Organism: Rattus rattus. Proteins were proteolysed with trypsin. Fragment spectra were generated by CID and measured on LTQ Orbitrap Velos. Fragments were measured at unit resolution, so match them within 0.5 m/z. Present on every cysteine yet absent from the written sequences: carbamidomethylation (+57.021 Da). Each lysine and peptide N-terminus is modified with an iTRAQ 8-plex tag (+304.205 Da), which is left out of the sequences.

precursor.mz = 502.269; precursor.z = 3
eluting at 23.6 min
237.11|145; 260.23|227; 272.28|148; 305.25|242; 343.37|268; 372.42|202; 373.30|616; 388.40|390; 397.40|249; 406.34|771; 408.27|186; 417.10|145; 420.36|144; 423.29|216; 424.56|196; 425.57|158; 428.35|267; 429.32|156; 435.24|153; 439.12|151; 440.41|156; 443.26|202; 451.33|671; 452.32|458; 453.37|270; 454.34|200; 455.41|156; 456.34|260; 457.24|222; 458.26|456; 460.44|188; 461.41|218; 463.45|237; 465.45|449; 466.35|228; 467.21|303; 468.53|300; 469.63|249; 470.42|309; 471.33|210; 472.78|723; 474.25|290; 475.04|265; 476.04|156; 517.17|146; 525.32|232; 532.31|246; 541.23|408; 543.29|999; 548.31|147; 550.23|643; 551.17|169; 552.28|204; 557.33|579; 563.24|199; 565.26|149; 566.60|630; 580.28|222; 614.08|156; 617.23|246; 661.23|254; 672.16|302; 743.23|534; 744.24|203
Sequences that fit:
1. TPSN[+0.9840]GAEGLTPR, 85%
2. other, 15%
Mods: deamidation on N4; Molecular formula: C56[13C]7H105N18[15N]O23; Explained intensity: 33%; Bond coverage: 6 of 11; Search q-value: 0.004; Precursor neutral mass: 1503.785 Da
Ion assignments: 272.28 -> y2+ or y5++ | 372.42 -> y7++ | 373.30 -> y3+ | 406.34 -> b1+ | 458.26 -> y9++ | 472.78 -> b7-H2O++ | 543.29 -> y5+ | 550.23 -> y11++ | 566.60 -> b9++ | 672.16 -> y6+ | 743.23 -> y7+ | 744.24 -> y7+ M+1